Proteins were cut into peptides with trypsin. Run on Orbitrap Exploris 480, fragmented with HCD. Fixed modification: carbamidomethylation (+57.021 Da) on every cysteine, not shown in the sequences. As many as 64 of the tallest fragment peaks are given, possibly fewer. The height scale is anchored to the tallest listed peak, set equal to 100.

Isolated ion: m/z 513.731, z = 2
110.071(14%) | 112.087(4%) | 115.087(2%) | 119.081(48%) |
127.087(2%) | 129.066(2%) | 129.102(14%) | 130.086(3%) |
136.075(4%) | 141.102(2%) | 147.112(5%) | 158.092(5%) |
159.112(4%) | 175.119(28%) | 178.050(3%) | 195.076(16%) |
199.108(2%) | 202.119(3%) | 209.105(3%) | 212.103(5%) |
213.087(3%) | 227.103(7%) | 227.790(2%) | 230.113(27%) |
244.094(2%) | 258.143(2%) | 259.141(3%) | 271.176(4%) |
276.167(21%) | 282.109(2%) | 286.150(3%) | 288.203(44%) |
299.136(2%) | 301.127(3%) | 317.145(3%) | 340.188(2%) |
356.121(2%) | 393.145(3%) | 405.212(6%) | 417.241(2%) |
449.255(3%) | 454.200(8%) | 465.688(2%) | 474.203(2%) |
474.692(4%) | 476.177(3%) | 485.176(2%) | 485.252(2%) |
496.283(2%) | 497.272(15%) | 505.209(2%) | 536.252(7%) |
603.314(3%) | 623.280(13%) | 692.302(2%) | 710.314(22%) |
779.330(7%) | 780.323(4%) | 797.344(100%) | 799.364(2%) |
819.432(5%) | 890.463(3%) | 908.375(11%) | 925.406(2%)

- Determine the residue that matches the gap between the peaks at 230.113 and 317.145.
  The match is serine (S): gap 87.032, residue mass 87.032.

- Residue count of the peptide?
  9 residues long.

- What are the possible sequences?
  #1 TQSSSMETR (99%)

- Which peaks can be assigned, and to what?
  112.09 Imm-R-NH3, 158.09 y1-NH3, 175.12 y1, 202.12 a2, 212.10 b2-H2O, 213.09 b2-NH3, 230.11 b2, 259.14 y2-NH3, 276.17 y2, 299.14 b3-H2O, 317.15 b3, 393.15 internal SSSM, 405.21 y3, 454.20 y8-H2O++, 536.25 y4, 623.28 y5, 692.30 y6-H2O, 710.31 y6, 779.33 y7-H2O, 780.32 y7-NH3, 797.34 y7, 908.38 y8-NH3, 925.41 y8

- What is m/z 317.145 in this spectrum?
  Ion b3 is the peak at m/z 317.145: the first 3 residues (TQS), charge 1+.

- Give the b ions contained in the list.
  b2 and b3.

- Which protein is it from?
  Engulfment and cell motility protein 2 (Elmo2, Q8BHL5), residues 92 to 100.

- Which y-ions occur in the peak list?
  y1, y2, y3, y4, y5, y6, y7 and y8.